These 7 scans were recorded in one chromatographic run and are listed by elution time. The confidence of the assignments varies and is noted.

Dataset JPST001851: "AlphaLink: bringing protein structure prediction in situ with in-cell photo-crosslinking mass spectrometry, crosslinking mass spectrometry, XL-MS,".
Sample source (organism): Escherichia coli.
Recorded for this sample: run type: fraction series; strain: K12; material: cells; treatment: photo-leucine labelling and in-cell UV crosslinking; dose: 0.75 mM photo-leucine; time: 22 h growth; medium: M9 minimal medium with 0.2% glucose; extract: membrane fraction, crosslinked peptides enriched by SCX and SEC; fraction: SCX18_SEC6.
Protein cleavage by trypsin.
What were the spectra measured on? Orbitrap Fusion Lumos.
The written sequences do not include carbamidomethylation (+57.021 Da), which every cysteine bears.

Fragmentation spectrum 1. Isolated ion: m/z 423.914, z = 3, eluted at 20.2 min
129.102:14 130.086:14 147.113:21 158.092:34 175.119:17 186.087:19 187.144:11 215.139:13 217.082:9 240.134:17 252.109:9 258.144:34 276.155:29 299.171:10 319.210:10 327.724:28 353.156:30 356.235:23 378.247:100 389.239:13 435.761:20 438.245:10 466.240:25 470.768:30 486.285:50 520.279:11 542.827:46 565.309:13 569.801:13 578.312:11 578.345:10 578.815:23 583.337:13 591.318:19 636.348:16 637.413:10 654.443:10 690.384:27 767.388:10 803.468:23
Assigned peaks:
* 175.119 = y1+
* 654.443 = y5+
* 327.724 = y5++
* 378.247 = y6++
* 435.761 = y7++
* 486.285 = y8++
* 542.827 = y9++
* 578.345 = y10++
* 186.087 = b2+
* 299.171 = b3+
* 637.413 = y5-NH3+
* 319.210 = y5-NH3++
* 158.092 = a2+
* 187.144 = internal IT-CO
* 215.139 = internal IT
* 217.082 = internal TD
Potential peptides:
* NAITDTPLLRR | confident, 99%
Formula: C54H96N18O17 | Matched intensity: 47%

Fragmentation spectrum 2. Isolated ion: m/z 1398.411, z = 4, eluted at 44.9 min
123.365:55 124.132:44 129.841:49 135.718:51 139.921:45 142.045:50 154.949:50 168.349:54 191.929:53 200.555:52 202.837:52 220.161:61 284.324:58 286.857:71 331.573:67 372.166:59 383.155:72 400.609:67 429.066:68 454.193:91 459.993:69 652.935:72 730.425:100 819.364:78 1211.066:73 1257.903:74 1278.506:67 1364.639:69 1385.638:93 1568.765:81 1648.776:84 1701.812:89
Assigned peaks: -
Potential peptides: no confident match

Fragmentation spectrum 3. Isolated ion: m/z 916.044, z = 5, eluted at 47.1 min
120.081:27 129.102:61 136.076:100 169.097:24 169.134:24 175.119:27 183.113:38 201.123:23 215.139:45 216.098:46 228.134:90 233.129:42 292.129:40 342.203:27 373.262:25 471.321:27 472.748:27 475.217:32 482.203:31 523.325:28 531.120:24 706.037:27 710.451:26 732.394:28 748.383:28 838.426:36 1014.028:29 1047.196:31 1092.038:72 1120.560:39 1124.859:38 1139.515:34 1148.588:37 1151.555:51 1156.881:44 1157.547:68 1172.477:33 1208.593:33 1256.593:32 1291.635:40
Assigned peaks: -
Potential peptides: unknown

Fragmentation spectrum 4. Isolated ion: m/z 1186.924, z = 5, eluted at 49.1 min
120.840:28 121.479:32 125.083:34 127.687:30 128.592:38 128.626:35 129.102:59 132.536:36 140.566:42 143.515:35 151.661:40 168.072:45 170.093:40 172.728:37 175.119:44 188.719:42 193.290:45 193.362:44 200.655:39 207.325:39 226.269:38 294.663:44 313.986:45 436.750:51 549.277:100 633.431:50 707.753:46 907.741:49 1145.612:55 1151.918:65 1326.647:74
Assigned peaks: -
Potential peptides: unidentified

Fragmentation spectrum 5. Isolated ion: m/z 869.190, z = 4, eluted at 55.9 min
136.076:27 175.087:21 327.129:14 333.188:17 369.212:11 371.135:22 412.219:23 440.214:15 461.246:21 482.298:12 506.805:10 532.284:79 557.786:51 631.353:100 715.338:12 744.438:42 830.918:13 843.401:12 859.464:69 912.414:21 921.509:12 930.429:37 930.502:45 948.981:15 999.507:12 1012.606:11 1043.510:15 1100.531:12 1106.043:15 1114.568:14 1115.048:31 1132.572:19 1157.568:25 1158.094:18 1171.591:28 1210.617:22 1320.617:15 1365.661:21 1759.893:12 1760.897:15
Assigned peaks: -
Potential peptides: unidentified

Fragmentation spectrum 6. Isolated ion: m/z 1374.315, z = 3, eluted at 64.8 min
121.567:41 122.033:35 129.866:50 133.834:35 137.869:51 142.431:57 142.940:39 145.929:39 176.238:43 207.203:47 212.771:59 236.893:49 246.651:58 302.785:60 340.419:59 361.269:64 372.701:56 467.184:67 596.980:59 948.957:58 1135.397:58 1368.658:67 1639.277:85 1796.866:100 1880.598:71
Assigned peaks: -
Potential peptides: no confident match

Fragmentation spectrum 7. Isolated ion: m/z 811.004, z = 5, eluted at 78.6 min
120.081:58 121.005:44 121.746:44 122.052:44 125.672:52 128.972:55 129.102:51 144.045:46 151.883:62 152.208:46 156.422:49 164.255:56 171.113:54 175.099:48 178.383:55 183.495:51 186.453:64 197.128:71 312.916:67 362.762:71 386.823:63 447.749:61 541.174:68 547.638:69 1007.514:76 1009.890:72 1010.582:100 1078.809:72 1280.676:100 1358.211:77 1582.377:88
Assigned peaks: -
Potential peptides: no confident match